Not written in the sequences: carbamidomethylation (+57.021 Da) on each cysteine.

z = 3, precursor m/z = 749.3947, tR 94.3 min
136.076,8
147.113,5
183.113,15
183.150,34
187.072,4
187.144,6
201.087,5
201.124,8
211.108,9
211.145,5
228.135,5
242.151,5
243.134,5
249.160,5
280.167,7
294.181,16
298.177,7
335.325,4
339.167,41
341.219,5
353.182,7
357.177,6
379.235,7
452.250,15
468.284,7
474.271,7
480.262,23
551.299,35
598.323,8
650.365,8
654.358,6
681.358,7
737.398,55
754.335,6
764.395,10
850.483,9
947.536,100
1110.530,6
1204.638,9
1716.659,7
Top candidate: EVQLQTTIEGAEPISVAWFK
Assignment confidence: confident, 99%
PTMs: none
Molecular formula: C103H160N24O32
Theoretical neutral mass: 2245.1630 Da
Mass error: -0.3 ppm
Intensity explained: 85%
Bond coverage: 11 of 19
Measured neutral mass: 2245.162 Da
Peaks accounted for:
136.076,8 ?
147.113,5 y(1)
183.113,15 ?
183.150,34 int PI-CO
187.072,4 int EG
187.144,6 ?
201.087,5 int AE
201.124,8 a(2)
211.108,9 b(2)-H2O
211.145,5 int PI
228.135,5 int VQ
242.151,5 int QL
243.134,5 int IE
249.160,5 ?
280.167,7 int PIS-H2O
294.181,16 y(2)
298.177,7 int PIS
335.325,4 ?
339.167,41 b(3)-H2O
341.219,5 int VQL
353.182,7 ?
357.177,6 b(3)
379.235,7 ?
452.250,15 b(4)-H2O
468.284,7 int PISVA
474.271,7 y(8)++
480.262,23 y(3)
551.299,35 y(4)
598.323,8 b(5)
650.365,8 y(5)
654.358,6 int PISVAW
681.358,7 b(6)-H2O
737.398,55 y(6)
754.335,6 ?
764.395,10 ?
850.483,9 y(7)
947.536,100 y(8)
1110.530,6 ?
1204.638,9 y(11)
1716.659,7 ?

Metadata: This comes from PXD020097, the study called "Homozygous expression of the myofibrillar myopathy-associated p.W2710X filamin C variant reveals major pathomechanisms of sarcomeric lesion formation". Taxon: Mus musculus. The sample: material: soleus muscle fiber sarcoplasm, laser-microdissected; extract: tryptic digest. The enzyme used for digestion was trypsin. Tandem mass spectra were obtained on Q Exactive.